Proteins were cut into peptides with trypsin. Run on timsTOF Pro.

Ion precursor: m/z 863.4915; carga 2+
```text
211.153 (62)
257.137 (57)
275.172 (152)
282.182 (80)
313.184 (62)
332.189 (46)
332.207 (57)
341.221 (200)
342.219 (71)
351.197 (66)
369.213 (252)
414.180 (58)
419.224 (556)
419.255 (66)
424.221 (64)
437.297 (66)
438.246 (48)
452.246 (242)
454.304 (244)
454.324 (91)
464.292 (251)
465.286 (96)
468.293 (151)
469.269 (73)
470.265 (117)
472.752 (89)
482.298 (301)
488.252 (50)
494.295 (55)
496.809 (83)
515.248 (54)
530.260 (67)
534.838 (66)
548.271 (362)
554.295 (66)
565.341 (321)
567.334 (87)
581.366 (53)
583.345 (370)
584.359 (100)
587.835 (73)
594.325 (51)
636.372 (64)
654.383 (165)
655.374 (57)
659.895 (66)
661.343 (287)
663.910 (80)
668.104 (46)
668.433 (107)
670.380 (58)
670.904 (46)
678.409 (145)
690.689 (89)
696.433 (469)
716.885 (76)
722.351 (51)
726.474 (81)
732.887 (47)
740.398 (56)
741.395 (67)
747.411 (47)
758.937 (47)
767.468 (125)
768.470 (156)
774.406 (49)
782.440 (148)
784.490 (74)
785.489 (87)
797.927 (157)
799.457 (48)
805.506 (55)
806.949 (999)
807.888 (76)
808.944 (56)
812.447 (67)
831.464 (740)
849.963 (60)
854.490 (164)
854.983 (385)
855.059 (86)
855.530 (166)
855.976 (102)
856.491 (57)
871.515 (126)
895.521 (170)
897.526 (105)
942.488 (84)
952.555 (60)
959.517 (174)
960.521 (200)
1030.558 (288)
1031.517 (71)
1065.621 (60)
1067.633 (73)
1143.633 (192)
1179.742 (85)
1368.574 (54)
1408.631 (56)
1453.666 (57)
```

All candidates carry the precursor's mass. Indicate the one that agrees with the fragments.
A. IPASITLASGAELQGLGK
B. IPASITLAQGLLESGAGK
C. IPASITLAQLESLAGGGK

Best fit: B

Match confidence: 99%
Interpreted peaks: y3 at 275.17, b3 at 282.18, y4 at 332.19, a4 at 341.22, b4-H2O at 351.20, b4 at 369.21, y5 at 419.22, a5 at 454.30, b5-H2O at 464.29, int(PASIT) at 470.27, b5 at 482.30, y6-H2O at 530.26, y6 at 548.27, b6-H2O at 565.34, b6 at 583.35, y7 at 661.34, a7 at 668.43, y14-H2O^2 at 670.38, b7-H2O at 678.41, b7 at 696.43, b8 at 767.47, y17^2 at 806.95, y9 at 831.46, prec-H2O^2 at 854.49, prec-NH3^2 at 854.98, b9 at 895.52, y10-NH3 at 942.49, b10 at 952.56, y10 at 959.52, y10 M+1 at 960.52, y11 at 1030.56, b11 at 1065.62, y12 at 1143.63